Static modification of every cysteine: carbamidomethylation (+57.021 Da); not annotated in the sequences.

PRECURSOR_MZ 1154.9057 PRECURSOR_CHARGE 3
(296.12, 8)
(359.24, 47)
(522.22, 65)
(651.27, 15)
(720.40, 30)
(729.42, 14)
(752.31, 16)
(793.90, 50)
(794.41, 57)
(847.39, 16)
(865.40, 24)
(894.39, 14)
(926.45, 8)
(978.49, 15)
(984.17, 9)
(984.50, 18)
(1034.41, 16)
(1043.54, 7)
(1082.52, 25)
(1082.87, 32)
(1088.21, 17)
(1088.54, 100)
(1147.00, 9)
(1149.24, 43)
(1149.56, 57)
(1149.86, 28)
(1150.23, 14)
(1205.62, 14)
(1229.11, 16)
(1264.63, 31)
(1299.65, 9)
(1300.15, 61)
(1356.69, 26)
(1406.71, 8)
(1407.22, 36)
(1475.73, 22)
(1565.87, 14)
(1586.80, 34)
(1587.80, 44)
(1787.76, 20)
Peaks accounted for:
359.24 → y3 +ALR
720.40 → y6 +FVD
1205.62 → y10
1586.80 → y13 +PFH
793.90 → y13++
1299.65 → y23++
1406.71 → y25++ +TI
1088.21 → y29+++
651.27 → b6
752.31 → b7 +T
865.40 → b8 +I
984.50 → y17-H2O++
847.39 → b8-H2O
794.41 → y13++ M+1
1587.80 → y13 M+1
Match: AEPSEHTIAANQEVANTLPFHNKQDFVDALR (60%)
Precursor neutral mass: 3461.695 Da

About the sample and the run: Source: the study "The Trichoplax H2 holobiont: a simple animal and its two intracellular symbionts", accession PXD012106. The sample was sourced from Trichoplax sp. H2. Sample details: material: whole animals. The digest was prepared with trypsin. Fragment spectra were generated by HCD and measured on Q Exactive.